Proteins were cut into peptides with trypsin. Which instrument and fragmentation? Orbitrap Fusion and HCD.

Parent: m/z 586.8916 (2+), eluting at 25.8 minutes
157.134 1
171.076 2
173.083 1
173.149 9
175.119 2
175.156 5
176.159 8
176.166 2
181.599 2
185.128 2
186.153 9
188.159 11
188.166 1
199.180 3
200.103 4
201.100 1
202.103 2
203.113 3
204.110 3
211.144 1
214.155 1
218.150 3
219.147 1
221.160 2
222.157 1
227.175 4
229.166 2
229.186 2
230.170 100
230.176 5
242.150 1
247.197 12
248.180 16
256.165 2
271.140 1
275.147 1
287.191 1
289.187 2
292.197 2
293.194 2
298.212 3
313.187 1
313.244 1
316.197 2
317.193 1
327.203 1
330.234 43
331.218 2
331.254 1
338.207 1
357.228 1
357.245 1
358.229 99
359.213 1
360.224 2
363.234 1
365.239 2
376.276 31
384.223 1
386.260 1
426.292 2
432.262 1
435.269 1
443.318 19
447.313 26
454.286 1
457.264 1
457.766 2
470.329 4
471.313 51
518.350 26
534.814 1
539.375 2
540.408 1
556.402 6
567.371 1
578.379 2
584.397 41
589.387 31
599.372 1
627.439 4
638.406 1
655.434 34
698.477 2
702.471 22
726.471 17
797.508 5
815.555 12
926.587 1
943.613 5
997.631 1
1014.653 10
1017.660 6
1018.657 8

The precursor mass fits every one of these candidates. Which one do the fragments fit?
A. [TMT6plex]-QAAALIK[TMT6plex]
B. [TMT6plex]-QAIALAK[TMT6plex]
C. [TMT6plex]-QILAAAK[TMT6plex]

Pick C, [TMT6plex]-QILAAAK[TMT6plex].

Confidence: 99%
Fragment assignments: internal LA-CO = 157.13, internal LA = 185.13, internal IL-CO = 199.18, internal IL = 227.18, tag ion = 230.17, internal LAA = 256.17, internal ILA = 298.21, internal LAAA = 327.20, a1 = 330.23, b1 = 358.23, y1 = 376.28, a2 = 443.32, y2 = 447.31, b2-NH3 = 454.29, b2 = 471.31, y3 = 518.35, a3 = 556.40, b3-NH3 = 567.37, prec-NH3 2+ = 578.38, b3 = 584.40, y4 = 589.39, a4 = 627.44, b4-NH3 = 638.41, b4 = 655.43, a5 = 698.48, y5 = 702.47, b5 = 726.47, b6 = 797.51, y6 = 815.56